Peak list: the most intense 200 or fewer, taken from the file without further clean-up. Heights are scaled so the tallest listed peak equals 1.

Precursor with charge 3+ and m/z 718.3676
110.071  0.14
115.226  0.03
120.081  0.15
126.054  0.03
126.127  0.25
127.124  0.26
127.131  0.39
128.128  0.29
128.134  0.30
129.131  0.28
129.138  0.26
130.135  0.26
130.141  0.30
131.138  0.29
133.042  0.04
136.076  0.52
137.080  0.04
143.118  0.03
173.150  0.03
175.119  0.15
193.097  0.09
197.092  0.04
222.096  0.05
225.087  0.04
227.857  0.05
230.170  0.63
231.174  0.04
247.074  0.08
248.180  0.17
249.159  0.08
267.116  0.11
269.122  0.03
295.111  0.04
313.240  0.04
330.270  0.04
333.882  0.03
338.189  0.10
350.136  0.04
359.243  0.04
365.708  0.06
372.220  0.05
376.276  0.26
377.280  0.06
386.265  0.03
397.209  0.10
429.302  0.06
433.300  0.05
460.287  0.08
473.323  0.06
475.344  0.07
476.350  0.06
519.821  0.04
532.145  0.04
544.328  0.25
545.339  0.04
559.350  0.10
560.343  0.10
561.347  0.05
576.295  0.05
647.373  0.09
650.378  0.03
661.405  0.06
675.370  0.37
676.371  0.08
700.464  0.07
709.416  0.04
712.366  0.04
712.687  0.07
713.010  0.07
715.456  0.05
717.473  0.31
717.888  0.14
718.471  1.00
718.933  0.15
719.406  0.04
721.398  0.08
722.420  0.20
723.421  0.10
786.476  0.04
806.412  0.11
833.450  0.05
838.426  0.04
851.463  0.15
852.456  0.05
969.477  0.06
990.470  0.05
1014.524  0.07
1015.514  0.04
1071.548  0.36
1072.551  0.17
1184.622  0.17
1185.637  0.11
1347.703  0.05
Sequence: MDAK(tmt)MYLGYEYVTAIR
Assignment confidence: 99%
Also possible: none close
Modifications: a TMT 6/10/11-plex tag on K4 | Monoisotopic mass: 2152.0900 Da | Mass error: -4.2 ppm | Bond coverage: 12 of 15 | From protein: Serotransferrin (TF, P02787) | Protein positions: 328-343 | Species: Homo sapiens | Observed mass: 2152.081 Da | Residues whose order the peaks leave open: M1-D2, A3-K4, A14-I15
Peak labels: y1+ 175.119 | y3+ 359.243 | y4+ 460.287 | y5+ 559.350 | y6+ 722.420 | y7+ 851.463 | y8+ 1014.524 | y9+ 1071.548 | y10+ 1184.622 | y11+ 1347.703 | b2+ 247.074 | b4+ 675.370 | b4++ 338.189 | b5+ 806.412 | b6+ 969.477 | y7-H2O+ 833.450 | a4+ 647.373 | prec-H2O+++ 712.366 | prec-NH3+++ 712.687 | internal-MY-CO 267.116 | internal-MY 295.111 | internal-GYE 350.136 | internal-AK(tmt) 429.302 | internal-DAK(tmt) 544.328 | internal-AK(tmt)M 560.343 | Imm-Y 136.076 | intact tag 230.170 | reporter 126.127 | reporter 127.124 | reporter 127.131 | reporter 128.128 | reporter 128.134 | reporter 129.131 | reporter 129.138 | reporter 130.135 | reporter 130.141 | reporter 131.138 | Imm-Y M+1 137.080 | intact tag M+1 231.174 | internal-AK(tmt)M M+1 561.347 | b4+ M+1 676.371 | y6+ M+1 723.421 | y9+ M+1 1072.551

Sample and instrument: Organism of origin: Homo sapiens. The sample: material: vitreous humor. Digestion protease: trypsin. The fragmentation method was HCD, and the measurements were made on Orbitrap Exploris 480.